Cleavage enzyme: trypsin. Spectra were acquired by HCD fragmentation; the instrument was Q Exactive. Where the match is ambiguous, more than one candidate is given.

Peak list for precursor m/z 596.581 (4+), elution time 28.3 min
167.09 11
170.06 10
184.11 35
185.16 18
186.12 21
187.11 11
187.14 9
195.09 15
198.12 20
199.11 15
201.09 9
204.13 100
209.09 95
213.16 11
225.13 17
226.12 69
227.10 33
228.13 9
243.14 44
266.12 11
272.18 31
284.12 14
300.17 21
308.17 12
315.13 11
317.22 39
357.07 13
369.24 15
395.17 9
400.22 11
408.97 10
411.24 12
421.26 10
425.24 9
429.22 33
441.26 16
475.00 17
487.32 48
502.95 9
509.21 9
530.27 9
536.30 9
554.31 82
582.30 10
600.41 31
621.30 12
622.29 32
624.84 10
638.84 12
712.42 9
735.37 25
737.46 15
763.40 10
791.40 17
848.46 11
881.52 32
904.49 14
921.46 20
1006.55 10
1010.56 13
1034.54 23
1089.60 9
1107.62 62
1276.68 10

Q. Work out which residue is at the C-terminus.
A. K = lysine.

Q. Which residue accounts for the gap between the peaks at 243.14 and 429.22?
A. Peak-to-peak difference 186.08; matches tryptophan (W), residue mass 186.08.

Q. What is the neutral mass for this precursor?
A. The value is 2382.295 Da, the product of (m/z − 1.00728) and 4.

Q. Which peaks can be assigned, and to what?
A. y2 = 204.13, internal PE-H2O = 209.09, y11^2 = 554.31, b2-NH3 = 226.12, y11 = 1107.62, y5 = 487.32, b2 = 243.14, y3 = 317.22, b3 = 429.22, internal PE = 227.10, y9 = 881.52, internal WL-CO = 272.18, y6 = 600.41, internal WL = 300.17, y2-H2O = 186.12, b2-H2O = 225.13, y9^2 = 441.26, y7 = 737.46, internal GH = 195.09, y7^2 = 369.24, internal PE-CO = 199.11, internal PEG = 284.12, y10 = 1010.56, internal IGH = 308.17, internal PEGSHI = 621.30, b12^2 = 638.84, y2-NH3 = 187.11, internal GH-CO = 167.09, internal AEGG = 315.13, internal GHA = 266.12, b12 = 1276.68, b11^2 = 582.30, internal LIGH = 421.26, internal GHAE = 395.17, b6 = 712.42, internal GGL = 228.13, y11-H2O = 1089.60, internal AE = 201.09, b7^2 = 425.24

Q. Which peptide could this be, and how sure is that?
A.
* NKWLIGHAEGGLPEGSHIGLIGK 99%

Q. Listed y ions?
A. y2, y3, y5, y6, y7, y9, y10 and y11.

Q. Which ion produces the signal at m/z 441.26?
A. The ion y9^2 accounts for m/z 441.26: the last 9 residues (GSHIGLIGK), charge 2+.

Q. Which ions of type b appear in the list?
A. b2, b3, b6, b7, b11 and b12.